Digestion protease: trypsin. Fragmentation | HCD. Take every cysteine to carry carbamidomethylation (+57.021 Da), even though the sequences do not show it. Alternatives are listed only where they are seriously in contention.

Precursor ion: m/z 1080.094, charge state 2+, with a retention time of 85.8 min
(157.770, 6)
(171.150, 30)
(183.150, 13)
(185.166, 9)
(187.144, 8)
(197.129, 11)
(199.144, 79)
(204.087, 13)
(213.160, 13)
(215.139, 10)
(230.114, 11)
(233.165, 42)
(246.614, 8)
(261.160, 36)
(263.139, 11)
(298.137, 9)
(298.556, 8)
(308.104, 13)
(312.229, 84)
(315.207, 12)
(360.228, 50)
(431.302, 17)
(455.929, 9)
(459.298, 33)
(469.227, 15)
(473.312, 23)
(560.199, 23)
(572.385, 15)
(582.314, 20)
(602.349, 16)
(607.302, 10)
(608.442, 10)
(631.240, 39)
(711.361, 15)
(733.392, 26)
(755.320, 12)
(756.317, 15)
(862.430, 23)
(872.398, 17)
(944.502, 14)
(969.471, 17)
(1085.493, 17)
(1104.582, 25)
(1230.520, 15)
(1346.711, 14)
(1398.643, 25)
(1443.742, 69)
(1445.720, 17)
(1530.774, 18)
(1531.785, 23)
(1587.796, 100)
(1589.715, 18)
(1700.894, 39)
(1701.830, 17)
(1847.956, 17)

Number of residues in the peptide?
Residues: 19.

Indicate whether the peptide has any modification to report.
None.

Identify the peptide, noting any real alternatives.
  VVLFIGSPLEEIEMNELVK (confidence 99%)

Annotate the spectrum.
602.349  y5
733.392  y6
862.430  y7
1346.711  y11
1443.742  y12
1530.774  y13
1587.796  y14
1700.894  y15
1847.956  y16
199.144  b2
312.229  b3
459.298  b4
572.385  b5
171.150  a2
431.302  a4
185.166  int(VL-CO)
213.160  int(VL)
233.165  int(LF-CO)
261.160  int(LF)
360.228  int(VLF)
469.227  int(PLEE)
473.312  int(VLFI)
582.314  int(PLEEI)
711.361  int(PLEEIE)
1531.785  y13 13C

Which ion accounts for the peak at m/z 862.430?
Identity of m/z 862.430: y7 - the last 7 residues (EMNELVK), charge 1+.

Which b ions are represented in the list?
b2, b3, b4 and b5.

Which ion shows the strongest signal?
The peak at m/z 1587.796 is y14: the last 14 residues (GSPLEEIEMNELVK), charge 1+.